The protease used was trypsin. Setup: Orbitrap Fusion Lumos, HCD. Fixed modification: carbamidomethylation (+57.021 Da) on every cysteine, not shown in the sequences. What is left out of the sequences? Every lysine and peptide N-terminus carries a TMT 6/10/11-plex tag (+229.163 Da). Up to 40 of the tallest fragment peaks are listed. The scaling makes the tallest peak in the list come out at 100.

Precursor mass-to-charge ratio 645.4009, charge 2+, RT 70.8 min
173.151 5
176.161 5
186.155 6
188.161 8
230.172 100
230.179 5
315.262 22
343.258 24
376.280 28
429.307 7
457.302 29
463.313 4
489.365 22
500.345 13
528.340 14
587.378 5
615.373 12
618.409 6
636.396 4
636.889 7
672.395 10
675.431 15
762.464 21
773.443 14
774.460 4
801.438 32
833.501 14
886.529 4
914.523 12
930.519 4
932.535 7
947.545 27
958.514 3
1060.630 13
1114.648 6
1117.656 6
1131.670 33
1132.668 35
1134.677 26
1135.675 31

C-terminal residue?
Residue: lysine (K).

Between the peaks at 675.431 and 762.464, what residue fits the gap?
The match is serine (S): gap 87.033, residue mass 87.032.

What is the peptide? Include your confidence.
LNASGELK (very strong)

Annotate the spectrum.
230.17 is intact tag, 315.26 is a1, 343.26 is b1, 376.28 is y1, 429.31 is a2, 457.30 is b2, 489.37 is y2, 500.35 is a3, 528.34 is b3, 587.38 is a4, 615.37 is b4, 618.41 is y3, 636.40 is parent-H2O²⁺, 636.89 is parent-NH3²⁺, 672.40 is b5, 675.43 is y4, 762.46 is y5, 773.44 is a6, 801.44 is b6, 833.50 is y6, 886.53 is a7, 914.52 is b7, 930.52 is y7-NH3, 947.55 is y7

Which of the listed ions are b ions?
b1, b2, b3, b4, b5, b6 and b7.